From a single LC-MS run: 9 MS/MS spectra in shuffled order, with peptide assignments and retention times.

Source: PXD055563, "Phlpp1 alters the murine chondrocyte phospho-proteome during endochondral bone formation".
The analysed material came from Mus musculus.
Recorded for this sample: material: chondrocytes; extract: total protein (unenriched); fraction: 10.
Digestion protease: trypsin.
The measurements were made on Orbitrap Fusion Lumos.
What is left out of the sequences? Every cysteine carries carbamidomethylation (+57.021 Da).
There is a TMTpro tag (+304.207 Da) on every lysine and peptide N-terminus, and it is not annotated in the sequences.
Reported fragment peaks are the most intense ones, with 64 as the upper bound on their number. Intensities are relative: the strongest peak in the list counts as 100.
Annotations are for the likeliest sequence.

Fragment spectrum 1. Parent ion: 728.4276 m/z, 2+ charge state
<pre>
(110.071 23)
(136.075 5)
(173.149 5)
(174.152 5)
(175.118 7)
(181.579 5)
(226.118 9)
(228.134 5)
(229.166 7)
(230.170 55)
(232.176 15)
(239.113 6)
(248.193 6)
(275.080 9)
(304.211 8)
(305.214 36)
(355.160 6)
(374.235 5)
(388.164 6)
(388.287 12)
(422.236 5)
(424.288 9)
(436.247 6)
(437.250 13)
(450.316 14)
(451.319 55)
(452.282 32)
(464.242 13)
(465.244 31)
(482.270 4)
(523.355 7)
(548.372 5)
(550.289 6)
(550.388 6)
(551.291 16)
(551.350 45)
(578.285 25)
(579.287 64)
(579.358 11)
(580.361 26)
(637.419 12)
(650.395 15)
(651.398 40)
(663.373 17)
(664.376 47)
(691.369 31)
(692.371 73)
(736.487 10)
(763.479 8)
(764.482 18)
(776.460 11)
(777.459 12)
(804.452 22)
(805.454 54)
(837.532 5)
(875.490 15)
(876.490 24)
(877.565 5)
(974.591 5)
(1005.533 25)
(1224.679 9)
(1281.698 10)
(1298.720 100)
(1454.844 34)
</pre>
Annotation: 451.319 y1 +K; 580.361 y2 +E; 651.398 y3 +A; 764.482 y4 +L; 877.565 y5 +L; 465.244 b1 +C; 579.287 b2 +N; 692.371 b3 +L; 805.454 b4 +L; 876.490 b5 +A; 1005.533 b6 +E; 374.235 y4-NH3^2+; 974.591 y6-NH3; 437.250 a1; 551.291 a2; 664.376 a3; 777.459 a4; 228.134 int NL; 305.214 tag ion
Top hit: CNLLAEK
Estimated probability: 99%
RT (min): 71.2

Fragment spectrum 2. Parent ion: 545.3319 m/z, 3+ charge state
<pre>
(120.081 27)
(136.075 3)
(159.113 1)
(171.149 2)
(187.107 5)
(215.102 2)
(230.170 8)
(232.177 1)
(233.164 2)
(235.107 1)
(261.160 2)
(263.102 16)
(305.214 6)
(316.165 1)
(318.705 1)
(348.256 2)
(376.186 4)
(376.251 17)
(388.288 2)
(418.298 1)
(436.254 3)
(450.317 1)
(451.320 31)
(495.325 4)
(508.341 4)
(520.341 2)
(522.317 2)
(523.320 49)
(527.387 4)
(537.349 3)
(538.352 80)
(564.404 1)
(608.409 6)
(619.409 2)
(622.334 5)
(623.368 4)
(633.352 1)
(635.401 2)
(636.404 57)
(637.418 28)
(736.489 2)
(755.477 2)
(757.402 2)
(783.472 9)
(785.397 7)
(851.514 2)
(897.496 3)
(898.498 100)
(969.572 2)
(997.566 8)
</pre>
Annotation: 451.320 y1 +K; 538.352 y2 +S; 637.418 y3 +V; 736.489 y4 +V; 851.514 y5 +D; 376.251 b1 +A; 523.320 b2 +F; 636.404 b3 +L; 783.472 b4 +F; 898.498 b5 +D; 997.566 b6 +V; 520.341 y2-H2O; 619.409 y3-H2O; 348.256 a1; 495.325 a2; 608.409 a3; 755.477 a4; 969.572 a6; 159.113 int VS-CO; 187.107 int VS; 215.102 int DV; 233.164 int FL-CO; 235.107 int FD-CO; 261.160 int FL; 263.102 int FD; 376.186 int LFD; 120.081 imm F; 305.214 tag ion
Top hit: AFLFDVVSK
Estimated probability: 99%
RT (min): 111.7

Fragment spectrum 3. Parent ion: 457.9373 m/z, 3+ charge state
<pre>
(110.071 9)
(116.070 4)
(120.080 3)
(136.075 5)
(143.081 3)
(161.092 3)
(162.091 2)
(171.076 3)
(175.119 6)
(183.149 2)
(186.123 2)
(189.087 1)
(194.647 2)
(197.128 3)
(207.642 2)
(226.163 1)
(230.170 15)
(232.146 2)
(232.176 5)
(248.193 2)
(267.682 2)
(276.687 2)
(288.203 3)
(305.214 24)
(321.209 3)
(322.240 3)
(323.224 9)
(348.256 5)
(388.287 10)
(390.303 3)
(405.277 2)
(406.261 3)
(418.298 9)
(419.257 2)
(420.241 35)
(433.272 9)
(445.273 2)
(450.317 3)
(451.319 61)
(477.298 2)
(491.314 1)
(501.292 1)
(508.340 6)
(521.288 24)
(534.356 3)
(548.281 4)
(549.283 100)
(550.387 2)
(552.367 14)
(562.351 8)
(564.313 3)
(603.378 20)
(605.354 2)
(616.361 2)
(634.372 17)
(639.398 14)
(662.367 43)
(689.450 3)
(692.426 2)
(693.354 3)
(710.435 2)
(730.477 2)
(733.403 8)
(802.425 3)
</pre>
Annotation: 451.319 y1 +K; 226.163 y1^2+; 552.367 y2 +T; 276.687 y2^2+; 639.398 y3 +S; 710.435 y4 +A; 420.241 b1 +D; 549.283 b2 +E; 662.367 b3 +L; 733.403 b4 +A; 534.356 y2-H2O; 267.682 y2-H2O^2+; 692.426 y4-H2O; 802.425 b5-H2O; 521.288 a2; 634.372 a3; 161.092 int ST-CO; 171.076 int ST-H2O; 189.087 int ST; 305.214 tag ion
Top hit: DELASTK
Estimated probability: 99%
RT (min): 52.2

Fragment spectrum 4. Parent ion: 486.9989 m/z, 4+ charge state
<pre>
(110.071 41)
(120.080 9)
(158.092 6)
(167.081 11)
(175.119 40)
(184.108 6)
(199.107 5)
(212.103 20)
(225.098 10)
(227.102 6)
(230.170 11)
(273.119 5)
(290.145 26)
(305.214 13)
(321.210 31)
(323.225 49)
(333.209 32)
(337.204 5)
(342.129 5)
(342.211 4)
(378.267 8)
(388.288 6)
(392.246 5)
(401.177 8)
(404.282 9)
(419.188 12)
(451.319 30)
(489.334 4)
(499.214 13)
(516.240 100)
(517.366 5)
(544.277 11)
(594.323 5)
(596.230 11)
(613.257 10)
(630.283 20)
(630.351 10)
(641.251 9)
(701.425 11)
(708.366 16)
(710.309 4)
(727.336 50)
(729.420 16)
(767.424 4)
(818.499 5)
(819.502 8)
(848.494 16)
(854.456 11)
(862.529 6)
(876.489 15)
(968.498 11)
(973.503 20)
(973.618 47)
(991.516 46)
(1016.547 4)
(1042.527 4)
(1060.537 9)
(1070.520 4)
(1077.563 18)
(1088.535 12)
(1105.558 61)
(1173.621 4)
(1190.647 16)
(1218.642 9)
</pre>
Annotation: 175.119 y1 +R; 290.145 y2 +D; 419.188 y3 +E; 516.240 y4 +P; 630.283 y5 +N; 727.336 y6 +P; 630.351 b3 +HST; 729.420 b4 +V; 876.489 b5 +F; 991.516 b6 +D; 1105.558 b7 +N; 1218.642 b8 +L; 158.092 y1-NH3; 273.119 y2-NH3; 401.177 y3-H2O; 499.214 y4-NH3; 613.257 y5-NH3; 710.309 y6-NH3; 973.503 b6-H2O; 1088.535 b7-NH3; 544.277 b7-H2O^2+; 701.425 a4; 848.494 a5; 1077.563 a7; 1190.647 a8; 184.108 int PN-CO; 199.107 int PE-CO; 212.103 int PN; 227.102 int PE; 342.129 int PED; 110.071 imm H; 120.080 imm F; 305.214 tag ion
Top hit: HSTVFDNLPNPEDR
Estimated probability: 99%
RT (min): 60.1

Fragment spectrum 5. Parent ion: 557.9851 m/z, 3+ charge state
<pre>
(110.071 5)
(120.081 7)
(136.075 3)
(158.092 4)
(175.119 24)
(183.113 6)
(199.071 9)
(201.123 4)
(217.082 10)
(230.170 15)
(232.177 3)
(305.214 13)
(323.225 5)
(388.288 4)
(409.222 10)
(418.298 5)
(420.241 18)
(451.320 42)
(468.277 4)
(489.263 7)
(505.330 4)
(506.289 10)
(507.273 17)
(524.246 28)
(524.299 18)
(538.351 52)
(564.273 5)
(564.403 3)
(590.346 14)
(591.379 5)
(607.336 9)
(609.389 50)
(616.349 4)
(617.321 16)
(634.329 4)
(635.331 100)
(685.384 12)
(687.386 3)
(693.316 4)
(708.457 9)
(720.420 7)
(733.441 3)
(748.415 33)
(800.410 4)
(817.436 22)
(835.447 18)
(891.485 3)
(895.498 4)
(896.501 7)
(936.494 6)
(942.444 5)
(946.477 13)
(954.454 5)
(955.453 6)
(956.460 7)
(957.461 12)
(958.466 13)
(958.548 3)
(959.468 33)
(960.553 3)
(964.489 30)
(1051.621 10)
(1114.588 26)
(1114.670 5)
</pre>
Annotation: 451.320 y1 +K; 538.351 y2 +S; 609.389 y3 +A; 708.457 y4 +V; 420.241 b1 +D; 507.273 b2 +S; 635.331 b3 +Q; 748.415 b4 +L; 835.447 b5 +S; 964.489 b6 +E; 591.379 y3-H2O; 489.263 b2-H2O; 617.321 b3-H2O; 817.436 b5-H2O; 946.477 b6-H2O; 607.336 a3; 720.420 a4; 936.494 a6; 183.113 int LS-H2O; 199.071 int SE-H2O; 201.123 int LS; 217.082 int SE; 305.214 tag ion
Top hit: DSQLSEVASK
Estimated probability: 99%
RT (min): 62.3

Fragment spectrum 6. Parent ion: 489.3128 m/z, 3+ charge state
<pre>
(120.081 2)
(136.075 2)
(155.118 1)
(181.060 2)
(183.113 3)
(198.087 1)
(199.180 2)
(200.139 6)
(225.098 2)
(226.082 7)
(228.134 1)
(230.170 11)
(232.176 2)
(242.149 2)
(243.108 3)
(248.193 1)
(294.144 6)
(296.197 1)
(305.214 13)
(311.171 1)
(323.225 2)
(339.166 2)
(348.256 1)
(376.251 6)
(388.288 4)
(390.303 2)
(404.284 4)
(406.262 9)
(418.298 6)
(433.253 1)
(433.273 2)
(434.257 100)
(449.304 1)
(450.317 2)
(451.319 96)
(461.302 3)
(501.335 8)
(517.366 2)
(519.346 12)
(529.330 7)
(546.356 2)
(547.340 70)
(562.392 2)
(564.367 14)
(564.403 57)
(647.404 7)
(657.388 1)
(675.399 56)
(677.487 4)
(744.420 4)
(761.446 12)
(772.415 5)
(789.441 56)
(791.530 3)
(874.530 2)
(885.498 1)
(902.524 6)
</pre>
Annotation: 451.319 y1 +K; 564.403 y2 +I; 677.487 y3 +L; 791.530 y4 +N; 434.257 b1 +E; 547.340 b2 +I; 675.399 b3 +Q; 789.441 b4 +N; 902.524 b5 +L; 529.330 b2-H2O; 657.388 b3-H2O; 772.415 b4-NH3; 885.498 b5-NH3; 406.262 a1; 519.346 a2; 647.404 a3; 761.446 a4; 874.530 a5; 200.139 int NL-CO; 228.134 int NL; 242.149 int IQ; 243.108 int QN; 305.214 tag ion
Top hit: EIQNLIK
Estimated probability: 99%
RT (min): 84.9

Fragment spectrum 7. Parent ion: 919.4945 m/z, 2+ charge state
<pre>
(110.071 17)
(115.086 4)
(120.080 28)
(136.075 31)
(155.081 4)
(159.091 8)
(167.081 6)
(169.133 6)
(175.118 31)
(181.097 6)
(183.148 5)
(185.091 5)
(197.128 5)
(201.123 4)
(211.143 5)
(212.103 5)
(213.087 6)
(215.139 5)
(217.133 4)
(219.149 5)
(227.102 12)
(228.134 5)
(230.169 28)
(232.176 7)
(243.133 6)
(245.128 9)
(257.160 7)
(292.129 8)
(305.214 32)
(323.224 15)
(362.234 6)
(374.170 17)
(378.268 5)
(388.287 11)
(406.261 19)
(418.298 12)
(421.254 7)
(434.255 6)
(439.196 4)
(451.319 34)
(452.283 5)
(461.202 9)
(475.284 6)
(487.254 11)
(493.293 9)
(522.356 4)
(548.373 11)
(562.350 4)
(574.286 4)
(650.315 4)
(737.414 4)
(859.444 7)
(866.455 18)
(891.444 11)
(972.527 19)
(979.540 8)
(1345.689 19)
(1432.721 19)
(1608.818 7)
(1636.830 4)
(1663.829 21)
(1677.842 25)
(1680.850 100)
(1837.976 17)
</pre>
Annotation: 175.118 y1 +R; 421.254 y3 +FV; 859.444 y6 +YQF; 972.527 y7 +L; 1345.689 y10 +PFE; 1432.721 y11 +S; 406.261 b1 +T; 493.293 b2 +S; 737.414 b4 +PF; 866.455 b5 +E; 979.540 b6 +L; 257.160 y2-NH3; 475.284 b2-H2O; 378.268 a1; 562.350 a3; 1837.976 p; 374.170 int PFE; 439.196 int YQF; 461.202 int SPFE; 487.254 int PFEL; 650.315 int PFELY; 120.080 imm F; 136.075 imm Y; 305.214 tag ion
Top hit: TSPFELYQFFVR
Estimated probability: 99%
RT (min): 124.4

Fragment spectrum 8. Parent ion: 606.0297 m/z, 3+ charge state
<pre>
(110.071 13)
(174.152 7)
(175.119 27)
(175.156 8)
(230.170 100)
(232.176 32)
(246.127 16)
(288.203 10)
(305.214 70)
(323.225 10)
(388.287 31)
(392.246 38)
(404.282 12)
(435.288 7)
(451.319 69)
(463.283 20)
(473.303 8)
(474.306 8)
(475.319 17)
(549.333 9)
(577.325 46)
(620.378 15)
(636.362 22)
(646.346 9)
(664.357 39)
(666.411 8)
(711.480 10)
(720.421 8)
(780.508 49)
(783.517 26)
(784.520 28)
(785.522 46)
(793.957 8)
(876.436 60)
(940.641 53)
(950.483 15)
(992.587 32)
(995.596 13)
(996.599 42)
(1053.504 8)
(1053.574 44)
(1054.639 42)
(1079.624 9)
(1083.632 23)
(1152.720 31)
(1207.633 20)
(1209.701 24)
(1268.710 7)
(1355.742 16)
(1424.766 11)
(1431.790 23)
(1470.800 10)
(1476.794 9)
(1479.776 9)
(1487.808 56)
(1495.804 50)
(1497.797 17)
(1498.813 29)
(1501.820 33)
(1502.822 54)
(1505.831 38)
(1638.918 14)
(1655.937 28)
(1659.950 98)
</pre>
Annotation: 451.319 y1 +K; 940.641 y3 +GK; 1152.720 y5 +PD; 620.378 y6^2+ +S; 392.246 b1 +S; 463.283 b2 +A; 577.325 b3 +N; 664.357 b4 +S; 876.436 b6 +PD; 646.346 b4-H2O; 435.288 a2; 549.333 a3; 636.362 a4; 305.214 tag ion
Top hit: SANSPDGKK
Estimated probability: 99%
RT (min): 37.0

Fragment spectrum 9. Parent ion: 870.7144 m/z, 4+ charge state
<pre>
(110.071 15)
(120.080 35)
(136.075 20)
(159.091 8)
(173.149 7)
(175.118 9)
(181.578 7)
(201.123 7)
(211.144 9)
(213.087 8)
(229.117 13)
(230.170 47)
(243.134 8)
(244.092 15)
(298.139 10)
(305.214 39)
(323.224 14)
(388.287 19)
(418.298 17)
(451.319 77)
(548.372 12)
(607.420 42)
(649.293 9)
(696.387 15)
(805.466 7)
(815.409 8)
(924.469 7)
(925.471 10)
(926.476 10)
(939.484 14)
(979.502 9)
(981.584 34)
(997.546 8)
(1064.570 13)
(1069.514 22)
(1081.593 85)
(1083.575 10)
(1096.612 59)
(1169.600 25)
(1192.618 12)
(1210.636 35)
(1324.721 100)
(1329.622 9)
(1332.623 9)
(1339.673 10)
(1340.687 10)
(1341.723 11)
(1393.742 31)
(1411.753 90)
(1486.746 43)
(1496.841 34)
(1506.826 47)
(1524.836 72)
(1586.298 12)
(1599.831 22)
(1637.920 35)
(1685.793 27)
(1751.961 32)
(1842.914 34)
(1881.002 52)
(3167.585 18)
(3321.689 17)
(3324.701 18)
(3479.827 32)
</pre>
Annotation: 451.319 y1 +K; 607.420 y2 +R; 1081.593 y6; 1210.636 y7 +E; 1339.673 y8 +E; 1486.746 y9 +F; 1599.831 y10 +I; 1842.914 y12 +NE; 1192.618 y17^2+; 981.584 b3 +KED; 1096.612 b4 +D; 1324.721 b6 +LD; 1411.753 b7 +S; 1524.836 b8 +L; 1637.920 b9 +I; 1751.961 b10 +N; 1881.002 b11 +E; 997.546 b12^2+ +I; 1064.570 y6-NH3; 1393.742 b7-H2O; 1506.826 b8-H2O; 1496.841 a8; 3479.827 p; 201.123 int SL; 213.087 int PD; 229.117 int DL; 243.134 int EI; 244.092 int NE; 120.080 imm F; 305.214 tag ion; 1340.687 y8 isotope
Top hit: KEDDLDSLINEIFEEPDFDRK
Estimated probability: 99%
RT (min): 122.5